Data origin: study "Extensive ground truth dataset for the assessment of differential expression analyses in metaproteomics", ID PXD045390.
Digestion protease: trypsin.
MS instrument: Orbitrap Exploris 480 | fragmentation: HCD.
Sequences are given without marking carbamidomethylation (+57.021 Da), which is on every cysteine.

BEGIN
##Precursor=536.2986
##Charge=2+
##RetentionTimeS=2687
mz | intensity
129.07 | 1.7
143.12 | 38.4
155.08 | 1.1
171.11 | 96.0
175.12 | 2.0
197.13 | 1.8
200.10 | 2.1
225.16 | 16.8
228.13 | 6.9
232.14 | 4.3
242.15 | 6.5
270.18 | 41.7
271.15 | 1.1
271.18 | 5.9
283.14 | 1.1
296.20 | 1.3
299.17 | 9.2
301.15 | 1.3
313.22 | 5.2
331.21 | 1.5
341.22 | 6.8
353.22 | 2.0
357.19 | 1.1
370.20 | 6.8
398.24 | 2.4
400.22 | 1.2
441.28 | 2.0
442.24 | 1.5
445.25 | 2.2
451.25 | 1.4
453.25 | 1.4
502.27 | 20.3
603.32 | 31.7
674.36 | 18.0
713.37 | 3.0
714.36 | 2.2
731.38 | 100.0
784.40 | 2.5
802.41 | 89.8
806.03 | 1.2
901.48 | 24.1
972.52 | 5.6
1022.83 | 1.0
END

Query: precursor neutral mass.
With 1.00728 as the proton mass, (m/z − 1.00728) × 2 = 1070.583 Da.

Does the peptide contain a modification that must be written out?
No, none.

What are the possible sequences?
VAVAGATGNVGR
P(correct): 99%
Competing matches: -

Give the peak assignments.
AG internal (129.07); a2+ (143.12); b2+ (171.11); y1+ (175.12); AGA internal (200.10); VAG internal (228.13); y2+ (232.14); AVA internal (242.15); b3+ (270.18); AVAG internal (299.17); AGAT internal (301.15); a4+ (313.22); y3+ (331.21); b4+ (341.22); y8-H2O++ (357.19); b5+ (398.24); y10-H2O++ (442.24); y4+ (445.25); y10++ (451.25); y5+ (502.27); y6+ (603.32); y7+ (674.36); y8-H2O+ (713.37); y8+ (731.38); y9-H2O+ (784.40); y9+ (802.41); y10+ (901.48); y11+ (972.52)